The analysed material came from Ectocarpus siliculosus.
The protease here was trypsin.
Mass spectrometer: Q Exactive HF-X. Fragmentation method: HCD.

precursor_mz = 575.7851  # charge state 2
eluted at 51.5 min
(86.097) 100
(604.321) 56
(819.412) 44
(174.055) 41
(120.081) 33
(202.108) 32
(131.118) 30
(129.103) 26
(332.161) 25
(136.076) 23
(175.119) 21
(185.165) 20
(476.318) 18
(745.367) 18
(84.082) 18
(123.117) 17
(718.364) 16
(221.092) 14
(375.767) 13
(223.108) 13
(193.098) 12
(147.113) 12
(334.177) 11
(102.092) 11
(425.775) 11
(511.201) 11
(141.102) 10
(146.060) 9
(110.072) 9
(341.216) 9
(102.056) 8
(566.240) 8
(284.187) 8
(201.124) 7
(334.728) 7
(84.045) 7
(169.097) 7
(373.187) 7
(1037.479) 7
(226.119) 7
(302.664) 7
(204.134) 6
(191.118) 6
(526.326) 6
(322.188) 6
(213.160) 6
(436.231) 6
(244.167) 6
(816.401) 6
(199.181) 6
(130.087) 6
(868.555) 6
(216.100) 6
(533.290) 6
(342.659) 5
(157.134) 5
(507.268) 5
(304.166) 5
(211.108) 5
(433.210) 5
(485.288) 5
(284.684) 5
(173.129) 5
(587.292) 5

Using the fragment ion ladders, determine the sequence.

The precursor at m/z 575.7851, charge 2+, has a neutral mass of 1149.556 Da.

Start at 19.018 (water plus a proton) and follow the y series from the C-terminus:
y1 175.119: +156.101 = R
y2 322.188: +147.069 = F
y3 436.231: +114.043 = N
y4 507.268: +71.037 = A
y5 604.321: +97.053 = P
y6 718.364: +114.043 = N
y7 819.412: +101.048 = T
y? 1037.479: +218.067 = maybe A + M(+15.99), or M + S; order not shown
Final y -> MH+: 113.08 = L/I

b series, read from the N-terminus, starting from a proton (1.007):
b? 332.161: +331.154 = a gap, left open
b? 433.210: +101.049 = T

The steps fix L[218.067]TNPANFR, where a mass stands for residues that they leave open. Any L could be I.

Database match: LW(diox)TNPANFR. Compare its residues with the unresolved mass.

- W(diox): calculated 218.069, observed 218.067
Calculated mass 1149.557 Da; observed 1149.556 Da.

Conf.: 90%
Fragment ions: imm L/I = 86.10, imm F = 120.08, y1 = 175.12, y5 2+ = 302.66, a2 = 304.17, y2 = 322.19, b2 = 332.16, b3 = 433.21, y3 = 436.23, y4 = 507.27, y5-NH3 = 587.29, y5 = 604.32, y6 = 718.36, y7 = 819.41, y8 = 1037.48